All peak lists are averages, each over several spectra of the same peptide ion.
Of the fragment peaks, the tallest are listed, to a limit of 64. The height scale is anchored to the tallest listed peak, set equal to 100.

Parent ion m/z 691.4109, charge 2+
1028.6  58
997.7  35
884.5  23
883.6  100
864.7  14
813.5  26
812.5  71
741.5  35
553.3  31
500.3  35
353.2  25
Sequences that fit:
- QSGILAAAGIYAL(+6.02)K [high]
Modifications: a heavy SILAC label on L13
From protein: Low specificity L-threonine aldolase (ltaE, P75823)
Order not shown by the fragments: Q1-L5, A8-I10, Y11-K14
Peak annotations: 500.3 is y4, 553.3 is b6-NH3, 741.5 is y7, 812.5 is y8, 813.5 is y8 isotope, 864.7 is b10-H2O, 883.6 is y9, 884.5 is y9 isotope, 1028.6 is b11-NH3

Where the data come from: Sample from Escherichia coli. Frag. method: HCD. Fragments were measured at unit resolution, so match them within 0.5 m/z.